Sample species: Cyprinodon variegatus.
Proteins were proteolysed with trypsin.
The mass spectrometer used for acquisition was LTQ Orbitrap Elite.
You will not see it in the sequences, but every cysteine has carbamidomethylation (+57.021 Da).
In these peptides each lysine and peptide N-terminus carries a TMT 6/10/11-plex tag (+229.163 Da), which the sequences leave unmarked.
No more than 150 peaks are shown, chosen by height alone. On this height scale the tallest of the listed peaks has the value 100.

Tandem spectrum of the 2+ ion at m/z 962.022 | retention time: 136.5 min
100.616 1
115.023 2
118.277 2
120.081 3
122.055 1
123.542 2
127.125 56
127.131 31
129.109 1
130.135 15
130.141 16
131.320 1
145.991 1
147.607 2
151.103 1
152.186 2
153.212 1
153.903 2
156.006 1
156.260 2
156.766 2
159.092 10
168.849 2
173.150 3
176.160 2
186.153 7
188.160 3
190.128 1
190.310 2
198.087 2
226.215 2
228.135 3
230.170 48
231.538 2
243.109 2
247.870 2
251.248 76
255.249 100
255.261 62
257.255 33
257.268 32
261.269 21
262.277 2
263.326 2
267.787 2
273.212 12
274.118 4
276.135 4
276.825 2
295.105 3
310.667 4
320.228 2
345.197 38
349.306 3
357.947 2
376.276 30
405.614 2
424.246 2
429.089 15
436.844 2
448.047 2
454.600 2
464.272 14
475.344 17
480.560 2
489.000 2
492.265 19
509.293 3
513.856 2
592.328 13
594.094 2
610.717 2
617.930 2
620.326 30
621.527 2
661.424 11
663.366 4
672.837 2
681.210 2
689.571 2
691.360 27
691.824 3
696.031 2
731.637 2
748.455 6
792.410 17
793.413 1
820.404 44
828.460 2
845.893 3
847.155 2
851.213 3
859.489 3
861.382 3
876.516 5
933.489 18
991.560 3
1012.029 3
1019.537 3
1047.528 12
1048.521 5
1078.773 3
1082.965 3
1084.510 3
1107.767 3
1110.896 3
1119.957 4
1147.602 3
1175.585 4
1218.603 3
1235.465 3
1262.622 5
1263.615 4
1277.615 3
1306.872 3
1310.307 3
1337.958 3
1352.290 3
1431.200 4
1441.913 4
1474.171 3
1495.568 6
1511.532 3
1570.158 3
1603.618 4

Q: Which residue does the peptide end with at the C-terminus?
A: The residue is lysine (K).

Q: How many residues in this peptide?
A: The peptide is 12 residues long.

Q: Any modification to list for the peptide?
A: The answer is no.

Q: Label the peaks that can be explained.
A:
376.276: y1 +K
475.344: y2 +V
661.424: y3 +W
748.455: y4 +S
876.516: y5 +Q
345.197: b1 +D
492.265: b2 +F
620.326: b3 +Q
691.360: b4 +A
820.404: b5 +E
933.489: b6 +L
1047.528: b7 +N
1175.585: b8 +Q
1262.622: b9 +S
859.489: y5-NH3
464.272: a2
592.328: a3
663.366: a4
792.410: a5
1019.537: a7
1147.602: a8
120.081: immonium F
159.092: immonium W
230.170: intact tag
127.125: reporter ion
127.131: reporter ion
130.135: reporter ion
130.141: reporter ion
793.413: a5 isotope
1263.615: b9 isotope

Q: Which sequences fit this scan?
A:
- DFQAELNQSWVK, probability 0.99

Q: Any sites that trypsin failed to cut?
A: None were missed.

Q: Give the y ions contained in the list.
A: y1, y2, y3, y4 and y5.

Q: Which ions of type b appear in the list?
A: b1, b2, b3, b4, b5, b6, b7, b8 and b9.